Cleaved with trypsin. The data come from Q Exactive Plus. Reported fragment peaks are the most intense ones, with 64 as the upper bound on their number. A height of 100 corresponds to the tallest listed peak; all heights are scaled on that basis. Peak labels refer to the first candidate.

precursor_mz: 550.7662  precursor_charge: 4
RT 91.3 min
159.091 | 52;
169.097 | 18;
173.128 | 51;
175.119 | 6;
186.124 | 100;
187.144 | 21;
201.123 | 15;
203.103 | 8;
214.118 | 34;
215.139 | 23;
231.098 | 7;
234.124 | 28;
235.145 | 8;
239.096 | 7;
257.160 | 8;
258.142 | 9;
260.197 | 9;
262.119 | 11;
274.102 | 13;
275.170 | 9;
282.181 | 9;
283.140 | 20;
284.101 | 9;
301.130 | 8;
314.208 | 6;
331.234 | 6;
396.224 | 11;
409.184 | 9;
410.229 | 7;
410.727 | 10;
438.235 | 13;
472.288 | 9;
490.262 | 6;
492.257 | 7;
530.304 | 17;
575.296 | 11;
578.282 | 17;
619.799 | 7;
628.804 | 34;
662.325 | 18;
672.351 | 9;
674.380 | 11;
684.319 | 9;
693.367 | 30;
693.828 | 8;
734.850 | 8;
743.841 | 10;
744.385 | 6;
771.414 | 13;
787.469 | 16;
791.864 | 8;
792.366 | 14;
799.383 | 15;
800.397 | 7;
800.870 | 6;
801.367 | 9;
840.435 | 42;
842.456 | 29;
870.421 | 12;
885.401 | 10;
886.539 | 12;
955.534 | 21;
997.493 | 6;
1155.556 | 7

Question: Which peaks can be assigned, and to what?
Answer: y2 (275.170) | y3 (438.235) | y4 (575.296) | y5 (662.325) | y6 (799.383) | y7 (870.421) | y8++ (492.257) | y10 (1155.556) | y10++ (578.282) | y11++ (628.804) | y14++ (800.870) | b2 (214.118) | y2-H2O (257.160) | y2-NH3 (258.142) | y11-H2O++ (619.799) | y12-H2O++ (684.319) | y13-H2O++ (734.850) | y14-H2O++ (791.864) | y15-NH3++ (885.401) | b3-H2O (283.140) | b4-H2O (396.224) | a2 (186.124) | internal-SI-CO (173.128) | internal-SI (201.123) | internal-TE-CO (203.103) | internal-TE (231.098) | internal-TGD (274.102) | internal-WN (301.130) | W immonium (159.091) | y14-H2O++ iso1 (792.366) | y14++ iso1 (801.367)

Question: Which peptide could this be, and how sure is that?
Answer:
1) NVSIWNTETGDLAHSHYQK (secure)

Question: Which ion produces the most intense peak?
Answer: That peak, m/z 186.124, is a2: the first 2 residues (NV), charge 1+, minus CO.

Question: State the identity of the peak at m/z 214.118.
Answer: Ion: b2. m/z: 214.118. Corresponds to the first 2 residues (NV), charge 1+.

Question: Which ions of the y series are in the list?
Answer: y2, y3, y4, y5, y6, y7, y8, y10, y11 and y14.